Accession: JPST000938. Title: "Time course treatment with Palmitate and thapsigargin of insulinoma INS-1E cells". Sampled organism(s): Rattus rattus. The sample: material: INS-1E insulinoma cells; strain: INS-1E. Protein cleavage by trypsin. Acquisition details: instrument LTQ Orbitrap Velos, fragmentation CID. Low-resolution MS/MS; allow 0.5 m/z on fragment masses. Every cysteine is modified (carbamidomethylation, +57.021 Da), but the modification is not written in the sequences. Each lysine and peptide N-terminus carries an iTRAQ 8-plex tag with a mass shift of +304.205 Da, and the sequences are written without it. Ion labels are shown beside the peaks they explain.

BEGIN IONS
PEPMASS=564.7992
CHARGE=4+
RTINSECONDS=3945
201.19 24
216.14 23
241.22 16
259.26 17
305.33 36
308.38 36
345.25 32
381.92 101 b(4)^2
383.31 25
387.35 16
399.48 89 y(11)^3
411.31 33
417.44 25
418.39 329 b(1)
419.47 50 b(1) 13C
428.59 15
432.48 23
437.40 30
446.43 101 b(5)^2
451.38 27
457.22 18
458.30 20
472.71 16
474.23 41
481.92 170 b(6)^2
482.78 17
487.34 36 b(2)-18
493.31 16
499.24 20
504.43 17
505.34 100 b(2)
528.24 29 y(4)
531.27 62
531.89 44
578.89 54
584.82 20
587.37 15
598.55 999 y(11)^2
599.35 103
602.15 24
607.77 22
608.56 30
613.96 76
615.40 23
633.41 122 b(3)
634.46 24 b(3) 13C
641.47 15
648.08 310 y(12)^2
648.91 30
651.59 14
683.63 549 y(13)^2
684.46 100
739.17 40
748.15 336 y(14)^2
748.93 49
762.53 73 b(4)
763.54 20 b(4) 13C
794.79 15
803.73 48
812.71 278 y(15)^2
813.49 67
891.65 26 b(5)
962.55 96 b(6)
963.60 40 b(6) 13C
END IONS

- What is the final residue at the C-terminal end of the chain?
  R (arginine).

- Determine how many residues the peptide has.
  Residues: 18.

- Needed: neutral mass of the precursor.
  2255.168 Da, obtained as 4 × (m/z − 1.00728).

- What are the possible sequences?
  LSQEEAVPADLSALESHR
Assignment confidence: very strong

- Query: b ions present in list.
  b1, b2, b3, b4, b5 and b6.

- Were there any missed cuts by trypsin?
  The peptide contains none.

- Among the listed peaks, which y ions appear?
  y4, y11, y12, y13, y14 and y15.

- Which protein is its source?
  Microtubule-actin cross-linking factor 1 (Macf1, D3ZHV2, Rattus norvegicus), residues 1180 to 1197.